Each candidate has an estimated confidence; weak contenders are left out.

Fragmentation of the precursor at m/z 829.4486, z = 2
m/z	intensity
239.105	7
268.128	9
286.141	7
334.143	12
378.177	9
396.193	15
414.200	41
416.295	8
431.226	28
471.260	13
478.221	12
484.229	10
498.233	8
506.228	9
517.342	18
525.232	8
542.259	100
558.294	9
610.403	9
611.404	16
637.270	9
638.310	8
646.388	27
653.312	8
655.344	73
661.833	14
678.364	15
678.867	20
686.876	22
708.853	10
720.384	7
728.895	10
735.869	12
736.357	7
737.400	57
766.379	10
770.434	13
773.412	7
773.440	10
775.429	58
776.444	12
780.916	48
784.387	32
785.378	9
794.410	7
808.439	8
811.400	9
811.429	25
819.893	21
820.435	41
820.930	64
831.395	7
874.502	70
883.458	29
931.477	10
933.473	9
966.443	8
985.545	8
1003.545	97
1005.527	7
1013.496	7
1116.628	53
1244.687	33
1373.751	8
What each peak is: 416.295: y3 | 517.342: y4 | 646.388: y5 | 775.429: y6 | 874.502: y7 | 1003.545: y8 | 1116.628: y9 | 1244.687: y10 | 686.876: y11++ | 737.400: y12++ | 780.916: y13++ | 286.141: b3 | 414.200: b4 | 542.259: b5 | 655.344: b6 | 784.387: b7 | 883.458: b8 | 678.364: y11-NH3++ | 728.895: y12-NH3++ | 268.128: b3-H2O | 396.193: b4-H2O | 525.232: b5-NH3 | 638.310: b6-NH3 | 766.379: b7-H2O | 820.435: precursor-H2O++ | 820.930: precursor-NH3++ | 471.260: internal-TQQI | 678.867: y11-NH3++ M+1
Sequence: PSTQQIEVEETIKR [firm]
Formula: C70H120N20O26; Mass error: +8.7 ppm; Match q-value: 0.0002; Precursor neutral mass: 1656.883 Da; Residues whose order the peaks leave open: I12-R14

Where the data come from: The analysed material came from Adineta vaga. Conditions of this sample: material: whole animal soluble protein extract. The digestion used trypsin. Instrument | timsTOF Pro.